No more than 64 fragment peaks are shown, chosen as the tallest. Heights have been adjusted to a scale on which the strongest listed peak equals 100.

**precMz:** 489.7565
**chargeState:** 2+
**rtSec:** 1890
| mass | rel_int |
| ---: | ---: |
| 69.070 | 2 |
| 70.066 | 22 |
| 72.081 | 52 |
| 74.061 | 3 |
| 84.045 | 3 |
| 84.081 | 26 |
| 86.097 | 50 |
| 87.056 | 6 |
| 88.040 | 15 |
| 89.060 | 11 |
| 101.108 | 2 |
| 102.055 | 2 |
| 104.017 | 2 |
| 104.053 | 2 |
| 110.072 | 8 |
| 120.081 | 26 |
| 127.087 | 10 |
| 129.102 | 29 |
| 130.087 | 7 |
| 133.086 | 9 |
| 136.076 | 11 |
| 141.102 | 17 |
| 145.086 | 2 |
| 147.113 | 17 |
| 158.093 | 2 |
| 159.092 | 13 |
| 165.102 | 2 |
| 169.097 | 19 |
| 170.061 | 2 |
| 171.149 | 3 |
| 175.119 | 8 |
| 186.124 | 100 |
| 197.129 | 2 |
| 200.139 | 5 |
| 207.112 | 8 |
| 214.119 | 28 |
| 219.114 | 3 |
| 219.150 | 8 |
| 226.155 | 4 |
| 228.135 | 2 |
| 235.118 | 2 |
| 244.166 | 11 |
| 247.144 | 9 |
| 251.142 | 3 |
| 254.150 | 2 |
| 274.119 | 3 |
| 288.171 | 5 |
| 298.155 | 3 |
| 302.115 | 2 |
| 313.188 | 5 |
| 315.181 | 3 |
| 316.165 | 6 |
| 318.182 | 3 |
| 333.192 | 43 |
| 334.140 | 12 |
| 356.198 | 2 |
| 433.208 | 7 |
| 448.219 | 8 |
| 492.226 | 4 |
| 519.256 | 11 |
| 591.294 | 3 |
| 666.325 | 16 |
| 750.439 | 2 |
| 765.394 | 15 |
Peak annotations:
y1 +K	147.11
y2 +W	333.19
y3 +D	448.22
y4 +A	519.26
y5 +F	666.33
y6 +V	765.39
b2 +NV	214.12
b3 +V	313.19
y1-H2O	129.10
y1-NH3	130.09
y2-H2O	315.18
y2-NH3	316.17
a1	87.06
a2	186.12
int FA	219.11
int VF-CO	219.15
int VF	247.14
int DW-CO	274.12
int DW	302.12
int VFA	318.18
int FAD	334.14
int VFAD	433.21
V immonium	72.08
K-NH3 immonium	84.08
D immonium	88.04
K immonium	101.11
F immonium	120.08
W immonium	159.09
Matches:
1. NVVFADWK | 0.99
Modifications: none
Formula: C47H67N11O12
Calculated mass: 977.4971 Da
Backbone bonds with an ion: 6 of 7
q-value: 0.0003
Measured neutral mass: 977.498 Da

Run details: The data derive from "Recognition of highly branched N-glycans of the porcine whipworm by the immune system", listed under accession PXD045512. Organism of origin: Trichuris suis. Proteolysis was carried out with trypsin. Acquisition instrument: Q Exactive.